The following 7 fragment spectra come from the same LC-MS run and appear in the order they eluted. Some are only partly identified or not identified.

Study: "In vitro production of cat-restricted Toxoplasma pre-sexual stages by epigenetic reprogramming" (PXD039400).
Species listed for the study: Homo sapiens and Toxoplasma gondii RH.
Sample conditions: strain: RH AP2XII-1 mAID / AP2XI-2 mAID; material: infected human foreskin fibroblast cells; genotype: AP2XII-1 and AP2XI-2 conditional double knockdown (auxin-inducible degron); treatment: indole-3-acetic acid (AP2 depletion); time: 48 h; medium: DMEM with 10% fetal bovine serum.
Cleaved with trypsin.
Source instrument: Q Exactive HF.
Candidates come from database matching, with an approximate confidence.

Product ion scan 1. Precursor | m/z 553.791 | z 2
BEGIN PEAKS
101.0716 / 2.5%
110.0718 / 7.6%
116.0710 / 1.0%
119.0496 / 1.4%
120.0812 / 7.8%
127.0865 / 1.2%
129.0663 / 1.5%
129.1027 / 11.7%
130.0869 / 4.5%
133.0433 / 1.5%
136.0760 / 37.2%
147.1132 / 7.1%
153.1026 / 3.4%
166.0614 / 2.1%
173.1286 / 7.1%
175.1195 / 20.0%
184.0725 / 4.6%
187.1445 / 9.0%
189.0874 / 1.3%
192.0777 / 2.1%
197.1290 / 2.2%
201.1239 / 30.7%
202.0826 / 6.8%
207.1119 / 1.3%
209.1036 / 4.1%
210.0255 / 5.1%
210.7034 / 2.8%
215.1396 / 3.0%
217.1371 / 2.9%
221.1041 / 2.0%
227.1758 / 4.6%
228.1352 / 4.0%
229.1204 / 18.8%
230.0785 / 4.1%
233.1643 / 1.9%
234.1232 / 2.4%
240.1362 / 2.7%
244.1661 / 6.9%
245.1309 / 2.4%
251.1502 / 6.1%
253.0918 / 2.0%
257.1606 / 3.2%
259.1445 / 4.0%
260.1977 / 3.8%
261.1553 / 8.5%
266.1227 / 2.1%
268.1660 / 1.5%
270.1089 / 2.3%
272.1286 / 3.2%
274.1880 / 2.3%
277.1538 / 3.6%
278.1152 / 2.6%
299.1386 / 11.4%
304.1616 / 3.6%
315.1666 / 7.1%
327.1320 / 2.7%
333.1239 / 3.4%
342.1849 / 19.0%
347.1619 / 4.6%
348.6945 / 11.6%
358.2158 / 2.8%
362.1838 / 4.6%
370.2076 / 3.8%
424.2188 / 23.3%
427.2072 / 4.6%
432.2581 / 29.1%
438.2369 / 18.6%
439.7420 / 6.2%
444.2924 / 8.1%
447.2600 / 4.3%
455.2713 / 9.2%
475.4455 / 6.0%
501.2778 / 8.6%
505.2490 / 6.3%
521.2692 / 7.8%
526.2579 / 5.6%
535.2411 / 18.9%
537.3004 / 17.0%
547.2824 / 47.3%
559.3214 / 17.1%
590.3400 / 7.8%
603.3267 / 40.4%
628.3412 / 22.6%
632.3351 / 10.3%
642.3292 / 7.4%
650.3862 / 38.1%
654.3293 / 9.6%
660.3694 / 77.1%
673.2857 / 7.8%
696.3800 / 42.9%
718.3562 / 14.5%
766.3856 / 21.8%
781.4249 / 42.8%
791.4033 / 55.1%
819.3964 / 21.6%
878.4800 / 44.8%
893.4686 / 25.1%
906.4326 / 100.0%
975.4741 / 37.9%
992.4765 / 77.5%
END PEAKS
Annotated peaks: 175.1195 [y1 +R], 274.1880 [y2 +V], 432.2581 [y4 +SA], 547.2824 [y5 +D], 660.3694 [y6 +L], 791.4033 [y7 +M], 992.4765 [y9 +SN], 201.1239 [b2 +LS], 315.1666 [b3 +N], 257.1606 [y2-NH3], 173.1286 [a2], 333.1239 [internal SNM]
Plausible peptides: {"LSNMLDSAVR at M+1": "secure"}

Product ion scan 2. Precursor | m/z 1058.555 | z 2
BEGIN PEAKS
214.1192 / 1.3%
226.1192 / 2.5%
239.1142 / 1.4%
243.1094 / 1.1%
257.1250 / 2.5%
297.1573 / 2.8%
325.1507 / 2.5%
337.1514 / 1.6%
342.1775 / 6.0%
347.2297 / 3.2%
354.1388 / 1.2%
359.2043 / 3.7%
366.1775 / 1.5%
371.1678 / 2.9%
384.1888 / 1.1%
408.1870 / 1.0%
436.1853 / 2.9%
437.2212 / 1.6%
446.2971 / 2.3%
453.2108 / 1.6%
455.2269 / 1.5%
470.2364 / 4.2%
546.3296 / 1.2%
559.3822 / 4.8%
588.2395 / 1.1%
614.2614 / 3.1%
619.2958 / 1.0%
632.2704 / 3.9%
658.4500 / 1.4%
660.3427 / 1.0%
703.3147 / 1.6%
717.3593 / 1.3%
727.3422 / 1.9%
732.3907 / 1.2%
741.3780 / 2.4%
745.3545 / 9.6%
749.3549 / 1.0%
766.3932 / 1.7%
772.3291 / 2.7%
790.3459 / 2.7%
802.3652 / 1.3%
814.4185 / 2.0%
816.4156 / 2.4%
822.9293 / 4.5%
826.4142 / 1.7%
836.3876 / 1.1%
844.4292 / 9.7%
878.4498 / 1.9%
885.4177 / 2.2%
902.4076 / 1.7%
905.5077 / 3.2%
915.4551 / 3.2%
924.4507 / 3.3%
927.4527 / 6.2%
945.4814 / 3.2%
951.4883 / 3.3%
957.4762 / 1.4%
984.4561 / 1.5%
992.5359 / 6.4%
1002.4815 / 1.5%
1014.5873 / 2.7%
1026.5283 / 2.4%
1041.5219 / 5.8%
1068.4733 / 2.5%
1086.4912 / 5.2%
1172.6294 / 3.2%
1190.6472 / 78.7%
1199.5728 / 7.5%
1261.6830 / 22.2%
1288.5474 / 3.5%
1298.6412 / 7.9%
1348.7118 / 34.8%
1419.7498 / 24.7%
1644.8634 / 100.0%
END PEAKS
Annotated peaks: 347.2297 [y3 +TVK], 446.2971 [y4 +V], 559.3822 [y5 +L], 658.4500 [y6 +V], 905.5077 [y8 +C(+57.02)S], 992.5359 [y9 +S], 1190.6472 [y11 +PT], 1261.6830 [y12 +A], 1348.7118 [y13 +S], 1419.7498 [y14 +A], 1644.8634 [y16 +PQ], 822.9293 [y16²⁺], 214.1192 [b2 +VN], 342.1775 [b3 +Q], 470.2364 [b4 +Q], 924.4507 [b9], 1172.6294 [y11-H2O], 814.4185 [y16-NH3²⁺], 878.4498 [y17-NH3²⁺], 325.1507 [b3-NH3], 453.2108 [b4-NH3], 749.3549 [b7-NH3], 836.3876 [b8-NH3], 226.1192 [internal QP], 243.1094 [internal NQ], 257.1250 [internal QQ], 297.1573 [internal PQA], 371.1678 [internal NQQ], 384.1888 [internal PQAS], 455.2269 [internal PQASA], 632.2704 [internal PTSC(+57.02)SV]
Plausible peptides: {"VNQQPQASAPTSC(+57.02)SVLVTVK at M+2": "secure"}

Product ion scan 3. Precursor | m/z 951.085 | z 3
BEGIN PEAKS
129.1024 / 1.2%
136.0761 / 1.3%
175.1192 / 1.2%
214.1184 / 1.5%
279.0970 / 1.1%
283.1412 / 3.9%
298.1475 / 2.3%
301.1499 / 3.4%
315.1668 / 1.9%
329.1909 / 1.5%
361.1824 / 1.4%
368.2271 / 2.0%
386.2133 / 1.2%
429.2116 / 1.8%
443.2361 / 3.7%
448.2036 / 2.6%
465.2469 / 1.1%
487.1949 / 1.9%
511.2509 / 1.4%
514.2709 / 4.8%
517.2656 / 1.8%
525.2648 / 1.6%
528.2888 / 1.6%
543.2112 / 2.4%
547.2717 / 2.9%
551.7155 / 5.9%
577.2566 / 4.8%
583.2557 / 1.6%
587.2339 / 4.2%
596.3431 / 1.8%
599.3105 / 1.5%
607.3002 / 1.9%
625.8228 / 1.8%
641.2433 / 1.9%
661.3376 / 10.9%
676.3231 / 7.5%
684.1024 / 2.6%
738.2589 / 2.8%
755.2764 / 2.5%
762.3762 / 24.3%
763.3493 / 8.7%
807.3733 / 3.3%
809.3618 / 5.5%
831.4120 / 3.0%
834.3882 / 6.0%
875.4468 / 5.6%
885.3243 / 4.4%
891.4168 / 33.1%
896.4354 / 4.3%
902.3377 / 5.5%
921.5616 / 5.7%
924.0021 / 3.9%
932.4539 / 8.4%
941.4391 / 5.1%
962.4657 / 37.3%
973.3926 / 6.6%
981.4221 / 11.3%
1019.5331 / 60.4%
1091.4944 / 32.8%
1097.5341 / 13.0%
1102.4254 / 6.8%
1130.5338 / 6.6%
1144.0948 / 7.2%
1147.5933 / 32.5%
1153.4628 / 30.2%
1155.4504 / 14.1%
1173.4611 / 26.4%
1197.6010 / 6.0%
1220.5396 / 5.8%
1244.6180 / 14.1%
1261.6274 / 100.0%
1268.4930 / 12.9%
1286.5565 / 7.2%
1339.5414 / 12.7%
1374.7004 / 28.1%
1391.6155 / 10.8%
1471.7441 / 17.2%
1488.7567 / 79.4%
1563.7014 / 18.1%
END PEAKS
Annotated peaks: 175.1192 [y1 +R], 361.1824 [y3 +EG], 577.2566 [y5 +SE], 676.3231 [y6 +V], 763.3493 [y7 +S], 834.3882 [y8 +A], 891.4168 [y9 +G], 962.4657 [y10 +A], 1091.4944 [y11 +E], 1220.5396 [y12 +E], 1391.6155 [y14 +GN], 1563.7014 [y16 +AT], 755.2764 [b6], 902.3377 [b7 +F], 973.3926 [b8 +A], 487.1949 [b8²⁺], 1102.4254 [b9 +E], 551.7155 [b9²⁺], 1173.4611 [b10 +A], 587.2339 [b10²⁺], 1286.5565 [b11 +I], 738.2589 [b6-NH3], 885.3243 [b7-NH3], 1155.4504 [b10-H2O], 315.1668 [internal GASV]
Plausible peptides: {"QHVDC(+57.02)DFAEAIATGNEEAGASVSEEGR at M+2": "secure"}

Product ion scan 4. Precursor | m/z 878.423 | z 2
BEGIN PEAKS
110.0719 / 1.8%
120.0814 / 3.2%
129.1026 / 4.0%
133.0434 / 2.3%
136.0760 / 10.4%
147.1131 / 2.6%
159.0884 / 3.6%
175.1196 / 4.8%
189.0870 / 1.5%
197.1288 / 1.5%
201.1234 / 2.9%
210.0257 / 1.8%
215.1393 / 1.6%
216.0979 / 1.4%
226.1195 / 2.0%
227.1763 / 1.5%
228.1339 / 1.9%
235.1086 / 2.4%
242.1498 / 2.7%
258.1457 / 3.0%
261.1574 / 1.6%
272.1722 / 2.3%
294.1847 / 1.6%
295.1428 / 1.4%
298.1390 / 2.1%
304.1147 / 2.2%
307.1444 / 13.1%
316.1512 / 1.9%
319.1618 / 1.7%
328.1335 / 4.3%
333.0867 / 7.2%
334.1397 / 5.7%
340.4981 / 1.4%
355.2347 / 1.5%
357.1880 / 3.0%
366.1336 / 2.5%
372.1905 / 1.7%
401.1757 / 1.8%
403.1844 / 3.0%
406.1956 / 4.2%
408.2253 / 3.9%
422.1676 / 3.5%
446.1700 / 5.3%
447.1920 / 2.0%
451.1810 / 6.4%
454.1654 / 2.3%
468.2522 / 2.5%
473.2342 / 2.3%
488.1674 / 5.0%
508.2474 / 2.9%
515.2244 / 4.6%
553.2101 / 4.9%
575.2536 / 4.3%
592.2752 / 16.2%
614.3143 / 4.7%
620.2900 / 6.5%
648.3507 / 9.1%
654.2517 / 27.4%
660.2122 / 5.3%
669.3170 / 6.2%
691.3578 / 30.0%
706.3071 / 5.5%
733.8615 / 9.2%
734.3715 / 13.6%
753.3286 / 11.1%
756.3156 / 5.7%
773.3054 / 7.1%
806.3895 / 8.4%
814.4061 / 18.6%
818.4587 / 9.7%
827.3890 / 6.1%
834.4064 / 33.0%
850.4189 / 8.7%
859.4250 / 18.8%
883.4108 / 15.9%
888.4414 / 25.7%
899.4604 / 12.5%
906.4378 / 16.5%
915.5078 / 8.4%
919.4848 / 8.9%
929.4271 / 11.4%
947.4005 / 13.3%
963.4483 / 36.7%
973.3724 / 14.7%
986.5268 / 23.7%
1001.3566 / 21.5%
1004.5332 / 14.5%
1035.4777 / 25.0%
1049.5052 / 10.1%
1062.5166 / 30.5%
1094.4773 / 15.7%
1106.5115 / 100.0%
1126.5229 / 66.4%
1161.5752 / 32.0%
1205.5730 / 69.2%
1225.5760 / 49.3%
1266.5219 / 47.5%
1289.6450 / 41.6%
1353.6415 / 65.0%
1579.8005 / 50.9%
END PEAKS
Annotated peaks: 147.1131 [y1 +K], 319.1618 [y3 +GD], 406.1956 [y4 +S], 592.2752 [y5 +W], 906.4378 [y8 +TNV], 1035.4777 [y9 +E], 1106.5115 [y10 +A], 1205.5730 [y11 +V], 235.1086 [b2 +FS], 451.1810 [b4 +TD], 129.1026 [y1-H2O], 575.2536 [y5-NH3], 120.0814 [Imm-F]
Plausible peptides: {"FSTDVVAETNVWSGDK at M+1": "secure"}

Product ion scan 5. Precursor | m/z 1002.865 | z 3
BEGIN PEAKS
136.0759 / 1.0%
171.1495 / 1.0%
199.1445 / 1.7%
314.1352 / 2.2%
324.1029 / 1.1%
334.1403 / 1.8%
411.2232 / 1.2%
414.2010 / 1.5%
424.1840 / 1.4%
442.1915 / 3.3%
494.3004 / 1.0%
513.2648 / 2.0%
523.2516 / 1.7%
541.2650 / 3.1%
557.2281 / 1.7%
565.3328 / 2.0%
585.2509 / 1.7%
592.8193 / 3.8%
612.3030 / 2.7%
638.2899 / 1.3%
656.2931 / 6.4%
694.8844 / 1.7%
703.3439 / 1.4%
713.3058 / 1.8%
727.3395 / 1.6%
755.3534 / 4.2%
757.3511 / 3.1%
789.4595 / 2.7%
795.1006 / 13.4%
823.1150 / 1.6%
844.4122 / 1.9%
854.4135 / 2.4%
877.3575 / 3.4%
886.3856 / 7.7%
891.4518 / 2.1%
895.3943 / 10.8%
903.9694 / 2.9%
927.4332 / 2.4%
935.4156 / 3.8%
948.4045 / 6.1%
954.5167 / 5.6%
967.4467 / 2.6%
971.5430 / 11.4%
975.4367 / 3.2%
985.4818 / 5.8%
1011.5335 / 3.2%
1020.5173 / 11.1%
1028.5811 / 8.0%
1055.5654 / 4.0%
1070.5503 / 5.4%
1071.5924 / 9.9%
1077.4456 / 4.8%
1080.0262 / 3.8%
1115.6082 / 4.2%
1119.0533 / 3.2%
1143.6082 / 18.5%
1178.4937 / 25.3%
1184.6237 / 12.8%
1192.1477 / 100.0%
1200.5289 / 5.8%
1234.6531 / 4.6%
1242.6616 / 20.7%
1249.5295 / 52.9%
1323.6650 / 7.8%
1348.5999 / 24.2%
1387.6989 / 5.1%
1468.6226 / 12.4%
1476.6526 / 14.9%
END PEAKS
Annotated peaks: 971.5430 [y19²⁺], 1071.5924 [y21²⁺ +AE], 1143.6082 [y23²⁺ +GS], 1192.1477 [y24²⁺ +P], 1242.6616 [y25²⁺ +T], 199.1445 [b2 +VV], 935.4156 [b9], 171.1495 [a2], 442.1915 [internal PGSAE], 136.0759 [Imm-Y]
Plausible peptides: {"VVYC(+57.02)TPGSAEGVDALRPVTTTTSGIQVVK at M+1": "probable"}

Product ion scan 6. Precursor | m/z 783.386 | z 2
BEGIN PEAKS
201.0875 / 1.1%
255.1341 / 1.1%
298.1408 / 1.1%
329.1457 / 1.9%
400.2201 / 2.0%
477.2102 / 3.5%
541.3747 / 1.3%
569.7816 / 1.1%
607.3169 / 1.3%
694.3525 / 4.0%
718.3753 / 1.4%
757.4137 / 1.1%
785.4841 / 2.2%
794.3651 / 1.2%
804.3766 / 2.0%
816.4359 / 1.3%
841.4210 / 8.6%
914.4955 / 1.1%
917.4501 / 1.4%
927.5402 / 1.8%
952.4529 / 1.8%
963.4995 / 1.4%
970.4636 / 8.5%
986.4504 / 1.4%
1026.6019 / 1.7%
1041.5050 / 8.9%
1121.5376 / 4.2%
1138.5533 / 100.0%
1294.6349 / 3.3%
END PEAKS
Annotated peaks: 607.3169 [y4], 694.3525 [y5 +S], 841.4210 [y6 +F], 970.4636 [y7 +E], 1041.5050 [y8 +A], 1138.5533 [y9 +P], 569.7816 [y9²⁺], 1294.6349 [y11 +GV], 201.0875 [b2 +AE], 329.1457 [b4 +AG], 477.2102 [y3-NH3], 952.4529 [y7-H2O], 298.1408 [internal PAE]
Plausible peptides: {"AEAGVPAEFSIW(+31.99)TR": "probable"}

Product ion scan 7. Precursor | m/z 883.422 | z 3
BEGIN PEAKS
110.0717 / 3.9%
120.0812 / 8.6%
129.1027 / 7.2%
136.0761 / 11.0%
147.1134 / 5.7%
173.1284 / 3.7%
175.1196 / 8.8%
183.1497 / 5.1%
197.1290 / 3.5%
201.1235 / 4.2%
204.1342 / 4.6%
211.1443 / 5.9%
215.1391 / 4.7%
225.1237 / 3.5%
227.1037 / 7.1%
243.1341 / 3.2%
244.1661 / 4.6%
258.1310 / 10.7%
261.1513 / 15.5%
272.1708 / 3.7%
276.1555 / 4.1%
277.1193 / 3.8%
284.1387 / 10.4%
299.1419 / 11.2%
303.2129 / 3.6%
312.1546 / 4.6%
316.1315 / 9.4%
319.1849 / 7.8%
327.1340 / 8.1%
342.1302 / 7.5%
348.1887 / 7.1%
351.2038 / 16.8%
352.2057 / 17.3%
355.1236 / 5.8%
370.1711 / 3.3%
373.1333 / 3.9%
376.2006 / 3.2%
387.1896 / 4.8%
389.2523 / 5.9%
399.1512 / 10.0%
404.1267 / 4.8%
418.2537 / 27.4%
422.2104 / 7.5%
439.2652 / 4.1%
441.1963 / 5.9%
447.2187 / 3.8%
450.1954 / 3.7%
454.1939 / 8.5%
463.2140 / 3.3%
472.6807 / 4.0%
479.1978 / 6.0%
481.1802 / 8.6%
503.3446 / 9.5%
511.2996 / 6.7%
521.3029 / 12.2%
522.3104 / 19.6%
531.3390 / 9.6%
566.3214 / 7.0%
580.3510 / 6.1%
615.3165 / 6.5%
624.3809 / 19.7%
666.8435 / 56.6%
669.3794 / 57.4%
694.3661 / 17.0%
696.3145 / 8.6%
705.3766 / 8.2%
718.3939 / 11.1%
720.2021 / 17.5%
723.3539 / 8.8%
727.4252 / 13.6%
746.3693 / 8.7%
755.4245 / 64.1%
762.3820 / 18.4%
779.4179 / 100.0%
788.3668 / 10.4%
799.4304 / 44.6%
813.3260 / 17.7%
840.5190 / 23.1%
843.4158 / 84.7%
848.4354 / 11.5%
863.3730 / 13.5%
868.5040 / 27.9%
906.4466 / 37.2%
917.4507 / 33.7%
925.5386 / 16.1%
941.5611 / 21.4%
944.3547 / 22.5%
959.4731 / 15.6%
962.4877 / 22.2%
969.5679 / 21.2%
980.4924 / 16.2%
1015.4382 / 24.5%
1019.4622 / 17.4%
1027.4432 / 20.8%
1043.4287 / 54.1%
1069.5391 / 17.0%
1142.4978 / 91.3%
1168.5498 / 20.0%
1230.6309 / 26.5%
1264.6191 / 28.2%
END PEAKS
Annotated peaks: no assignments
Plausible peptides: not identified